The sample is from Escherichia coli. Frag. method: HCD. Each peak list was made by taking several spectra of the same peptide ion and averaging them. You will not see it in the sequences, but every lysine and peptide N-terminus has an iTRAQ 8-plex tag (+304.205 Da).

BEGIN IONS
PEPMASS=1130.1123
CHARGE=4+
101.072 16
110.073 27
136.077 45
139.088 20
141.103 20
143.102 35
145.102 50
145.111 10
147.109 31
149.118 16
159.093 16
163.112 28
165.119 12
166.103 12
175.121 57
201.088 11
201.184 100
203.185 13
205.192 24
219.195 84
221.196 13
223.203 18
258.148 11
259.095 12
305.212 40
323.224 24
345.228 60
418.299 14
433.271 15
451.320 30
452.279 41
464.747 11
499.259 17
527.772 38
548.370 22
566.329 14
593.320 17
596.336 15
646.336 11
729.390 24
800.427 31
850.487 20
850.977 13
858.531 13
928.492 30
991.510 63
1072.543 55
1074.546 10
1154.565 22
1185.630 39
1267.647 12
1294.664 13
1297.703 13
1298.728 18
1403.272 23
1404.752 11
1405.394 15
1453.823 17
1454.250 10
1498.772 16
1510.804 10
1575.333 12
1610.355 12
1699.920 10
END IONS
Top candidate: FGGYAQSGLLAEITPDKAFQDKLYPFTWDAVR (prob. 0.99)
Modified residues: only the fixed ones | Molecular formula: C190[13C]21H318N49[15N]3O57 | Calculated mass: 4516.4199 Da | Matched intensity: 46% | Backbone bonds with an ion: 18 of 31
Marked peaks: 101.072 immonium Q; 136.077 immonium Y; 159.093 immonium W; 175.121 y1; 201.088 internal AE; 258.148 internal SGL; 305.212 whole tag; 345.228 y3; 452.279 b1; 566.329 b3; 646.336 y5; 729.390 b4; 800.427 b5; 850.487 y11++; 850.977 y11++ iso1; 928.492 b6; 991.510 y8; 1072.543 b8; 1154.565 y9; 1185.630 b9; 1267.647 y10; 1298.728 b10; 1403.272 y18++; 1453.823 y19++; 1498.772 b12; 1610.355 y22++